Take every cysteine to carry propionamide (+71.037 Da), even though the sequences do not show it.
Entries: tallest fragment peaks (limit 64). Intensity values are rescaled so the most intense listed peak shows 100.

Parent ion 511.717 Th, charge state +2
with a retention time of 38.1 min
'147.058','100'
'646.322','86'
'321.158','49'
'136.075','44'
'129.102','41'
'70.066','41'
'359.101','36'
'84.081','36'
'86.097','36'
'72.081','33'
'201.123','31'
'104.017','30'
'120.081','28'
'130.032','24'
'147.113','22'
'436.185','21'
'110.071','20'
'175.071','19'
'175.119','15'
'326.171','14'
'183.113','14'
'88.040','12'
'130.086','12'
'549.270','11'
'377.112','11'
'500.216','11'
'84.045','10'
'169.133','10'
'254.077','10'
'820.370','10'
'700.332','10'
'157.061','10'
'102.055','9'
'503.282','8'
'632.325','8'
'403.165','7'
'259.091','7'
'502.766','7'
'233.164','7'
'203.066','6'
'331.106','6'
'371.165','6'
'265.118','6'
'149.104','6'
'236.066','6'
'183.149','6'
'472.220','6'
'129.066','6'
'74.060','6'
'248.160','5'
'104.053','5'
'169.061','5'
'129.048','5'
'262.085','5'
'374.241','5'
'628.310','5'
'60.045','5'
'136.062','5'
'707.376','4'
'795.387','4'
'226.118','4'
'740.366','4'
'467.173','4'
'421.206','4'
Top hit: DSCPLDCK
Confidence: 99%
Modified residues: only the fixed ones
Theoretical neutral mass: 1021.4209 Da
Backbone bonds with an ion: 6 of 7
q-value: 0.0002
Protein match: Serine/arginine-rich splicing factor 3 (SRSF3, P84103)
Location: 4-11
Species: Homo sapiens
Precursor neutral mass: 1021.419 Da
Fragment assignments: y1 at 147.113 | y2 at 321.158 | y3 at 436.185 | y4 at 549.270 | y5 at 646.322 | y6 at 820.370 | b2 at 203.066 | b3 at 377.112 | y1-H2O at 129.102 | y1-NH3 at 130.086 | y5-H2O at 628.310 | b3-H2O at 359.101 | a1 at 88.040 | a2 at 175.071 | internal PLD at 326.171 | internal LDC at 403.165 | internal SCPL at 472.220 | internal CPLD at 500.216 | imm S at 60.045 | imm P at 70.066 | imm K-NH3 at 84.081 | imm L/I at 86.097

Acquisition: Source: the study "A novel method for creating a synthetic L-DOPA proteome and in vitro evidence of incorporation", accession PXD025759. This one is from Homo sapiens. SH-SY5Y pellets lysed in urea/thiourea/C7BzO, reduced (TCEP), acrylamide-alkylated, trypsin digested, C18 cleaned; pooled digest reacted with tyrosinase (borate, ascorbate, hydroxylamine, 30 °C 4 h), 3 kDa filtered; nanoLC C18 140 min, Q Exactive Plus DDA top12. The sample: strain: SH-SY5Y; material: cell lysate tryptic digest (pooled, untreated cells); treatment: none (unconverted control digest); dose: none. Enzymatic digestion was performed using trypsin.